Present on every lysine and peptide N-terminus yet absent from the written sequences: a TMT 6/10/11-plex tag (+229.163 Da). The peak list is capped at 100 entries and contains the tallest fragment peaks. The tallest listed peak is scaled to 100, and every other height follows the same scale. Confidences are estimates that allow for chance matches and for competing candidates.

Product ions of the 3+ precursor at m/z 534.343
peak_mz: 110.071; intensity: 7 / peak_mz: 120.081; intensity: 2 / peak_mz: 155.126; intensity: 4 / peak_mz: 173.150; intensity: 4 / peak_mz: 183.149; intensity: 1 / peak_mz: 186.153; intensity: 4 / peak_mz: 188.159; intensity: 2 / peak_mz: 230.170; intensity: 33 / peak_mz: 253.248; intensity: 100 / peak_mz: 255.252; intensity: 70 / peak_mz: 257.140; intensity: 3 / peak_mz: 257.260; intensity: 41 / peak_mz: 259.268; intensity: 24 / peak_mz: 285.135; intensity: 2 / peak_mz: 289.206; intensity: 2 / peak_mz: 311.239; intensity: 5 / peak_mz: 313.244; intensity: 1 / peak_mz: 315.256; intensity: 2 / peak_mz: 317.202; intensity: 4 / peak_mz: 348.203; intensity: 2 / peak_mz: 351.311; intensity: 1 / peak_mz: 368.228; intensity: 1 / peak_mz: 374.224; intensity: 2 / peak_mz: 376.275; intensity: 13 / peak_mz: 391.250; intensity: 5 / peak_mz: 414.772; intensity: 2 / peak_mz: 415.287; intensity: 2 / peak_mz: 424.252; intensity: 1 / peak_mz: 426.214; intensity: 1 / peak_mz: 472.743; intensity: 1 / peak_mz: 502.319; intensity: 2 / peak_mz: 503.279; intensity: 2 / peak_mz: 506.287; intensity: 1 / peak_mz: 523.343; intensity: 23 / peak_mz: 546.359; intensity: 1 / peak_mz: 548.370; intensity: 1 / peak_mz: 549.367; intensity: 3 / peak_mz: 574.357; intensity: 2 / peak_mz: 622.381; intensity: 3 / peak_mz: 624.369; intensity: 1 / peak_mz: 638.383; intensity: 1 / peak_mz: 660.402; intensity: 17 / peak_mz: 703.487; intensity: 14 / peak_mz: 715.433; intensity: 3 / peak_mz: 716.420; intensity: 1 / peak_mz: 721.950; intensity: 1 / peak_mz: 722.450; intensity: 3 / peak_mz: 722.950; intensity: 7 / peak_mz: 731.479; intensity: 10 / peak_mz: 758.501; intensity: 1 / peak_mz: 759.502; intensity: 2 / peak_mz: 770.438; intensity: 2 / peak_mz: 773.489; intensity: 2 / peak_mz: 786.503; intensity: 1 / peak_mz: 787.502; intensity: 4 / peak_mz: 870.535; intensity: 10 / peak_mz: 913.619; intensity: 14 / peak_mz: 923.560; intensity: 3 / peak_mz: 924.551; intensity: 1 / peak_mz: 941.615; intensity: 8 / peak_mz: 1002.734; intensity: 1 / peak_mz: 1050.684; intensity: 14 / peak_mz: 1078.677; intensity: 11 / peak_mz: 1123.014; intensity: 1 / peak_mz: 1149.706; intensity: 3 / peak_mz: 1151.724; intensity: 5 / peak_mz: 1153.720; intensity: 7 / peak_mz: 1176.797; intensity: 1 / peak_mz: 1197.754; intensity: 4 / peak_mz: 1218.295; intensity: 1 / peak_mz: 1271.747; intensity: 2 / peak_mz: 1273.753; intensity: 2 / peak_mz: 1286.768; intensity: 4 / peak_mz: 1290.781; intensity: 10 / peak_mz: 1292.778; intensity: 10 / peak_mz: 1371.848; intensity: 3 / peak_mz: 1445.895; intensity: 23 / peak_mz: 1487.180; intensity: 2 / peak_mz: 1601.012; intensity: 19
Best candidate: SGKPLHFK - 99%
Modified residues: only the fixed ones; Chemical formula: C67[13C]12H128N15[15N]3O16; Intensity explained: 34%; Bonds covered: 7 of 7; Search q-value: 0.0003; Protein: Peptidyl-prolyl cis-trans isomerase (KIW84_074055, A0A9D4VQB0); Residues: 49-56; Taxon: Pisum sativum; Neutral mass: 1600.007 Da; Order not shown by the fragments: none
Interpreted peaks:
230.170	tag ion
523.343	y2
1601.012	precursor
660.402	y3
913.619	a5
703.487	a3
1050.684	a6
376.275	y1
1078.677	b6
870.535	y5
731.479	b3
941.615	b5
110.071	H immonium
317.202	b1
773.489	y4
120.081	F immonium
374.224	b2
348.203	PLH internal
289.206	a1
414.772	b4 2+

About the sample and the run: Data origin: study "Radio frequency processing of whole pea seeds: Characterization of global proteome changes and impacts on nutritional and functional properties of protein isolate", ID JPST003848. Sampled organism(s): Lathyrus oleraceus subsp. oleraceus. Proteins were proteolysed with trypsin. Measurements were performed with Q Exactive as the instrument.